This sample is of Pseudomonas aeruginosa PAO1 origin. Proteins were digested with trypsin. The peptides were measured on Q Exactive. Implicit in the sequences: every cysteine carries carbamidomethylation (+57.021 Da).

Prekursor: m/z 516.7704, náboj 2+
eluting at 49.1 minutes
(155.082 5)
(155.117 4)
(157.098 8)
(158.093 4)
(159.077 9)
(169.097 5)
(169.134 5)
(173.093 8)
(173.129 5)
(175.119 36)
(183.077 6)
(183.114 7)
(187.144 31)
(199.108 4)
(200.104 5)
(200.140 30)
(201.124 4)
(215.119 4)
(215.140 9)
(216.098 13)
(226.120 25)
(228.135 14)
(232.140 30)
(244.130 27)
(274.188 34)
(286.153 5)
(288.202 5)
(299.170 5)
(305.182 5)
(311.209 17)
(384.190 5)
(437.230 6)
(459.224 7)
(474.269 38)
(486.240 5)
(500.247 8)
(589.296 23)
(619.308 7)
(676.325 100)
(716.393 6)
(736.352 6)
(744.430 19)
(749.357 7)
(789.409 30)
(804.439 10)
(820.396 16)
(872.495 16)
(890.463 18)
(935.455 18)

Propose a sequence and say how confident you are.
AATLSDAEVR 99%

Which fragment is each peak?
y6+	676.325
y4+	474.269
y1+	175.119
y2+	274.188
int. TL-CO	187.144
y7+	789.409
b3+	244.130
b3-H2O+	226.120
y5+	589.296
y8+	890.463
int. TL	215.140
int. AT	173.093
int. LS-H2O	183.114
int. AT-H2O	155.082
int. LS-CO	173.129
int. LS	201.124
y1-NH3+	158.093

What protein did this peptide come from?
Peptidase M48 domain-containing protein (PA0277, Q9I6L3), residues 38 to 47.

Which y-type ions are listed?
y1, y2, y4, y5, y6, y7 and y8.

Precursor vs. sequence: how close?
Taking 516.7696 as the calculated m/z, the error equals +1.5 ppm.

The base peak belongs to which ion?
m/z 676.325 is y6+: the last 6 residues (SDAEVR), charge 1+.